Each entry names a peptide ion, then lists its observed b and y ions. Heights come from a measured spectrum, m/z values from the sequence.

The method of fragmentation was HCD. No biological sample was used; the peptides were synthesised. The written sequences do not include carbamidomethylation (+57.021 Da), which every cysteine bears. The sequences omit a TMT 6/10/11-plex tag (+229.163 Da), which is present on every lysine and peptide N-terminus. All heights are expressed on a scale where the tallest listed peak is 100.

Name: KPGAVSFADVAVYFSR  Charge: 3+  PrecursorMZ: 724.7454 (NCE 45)
175.119/41 = y1
262.151/12 = y2
294.218/22 = b1++
342.744/2 = b2++
371.255/25 = b3++
406.773/54 = b4++
409.219/10 = y3
456.308/32 = b5++
499.824/37 = b6++
572.283/18 = y4
573.358/13 = b7++
587.428/46 = b1
608.876/10 = b8++
666.390/100 = b9++
671.351/12 = y5
715.924/8 = b10++
741.502/4 = b3
742.388/22 = y6
751.443/6 = b11++
812.539/13 = b4
841.457/53 = y7
911.608/6 = b5
956.484/13 = y8
998.640/5 = b6
1027.521/15 = y9
1145.708/1 = b7
1174.589/9 = y10
1261.621/12 = y11
1331.772/4 = b9
1360.690/3 = y12
1431.727/1 = y13
1488.748/2 = y14
1585.801/10 = y15

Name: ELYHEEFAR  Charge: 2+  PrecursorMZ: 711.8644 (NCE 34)
175.119/85 = y1
246.156/10 = y2
359.213/87 = b1
386.713/26 = b4++
393.224/57 = y3
451.234/41 = b5++
472.297/57 = b2
515.756/100 = b6++
522.267/53 = y4
589.290/36 = b7++
624.809/18 = b8++
635.360/66 = b3
651.310/19 = y5
772.419/31 = b4
788.369/38 = y6
901.462/24 = b5
951.432/39 = y7
1030.504/25 = b6
1064.516/39 = y8
1177.573/19 = b7
1248.610/20 = b8

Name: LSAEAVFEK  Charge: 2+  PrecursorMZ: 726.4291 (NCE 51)
343.254/61 = b1
376.276/27 = y1
430.286/67 = b2
501.323/44 = b3
505.318/11 = y2
630.366/100 = b4
652.387/9 = y3
701.403/34 = b5
751.455/2 = y4
800.472/4 = b6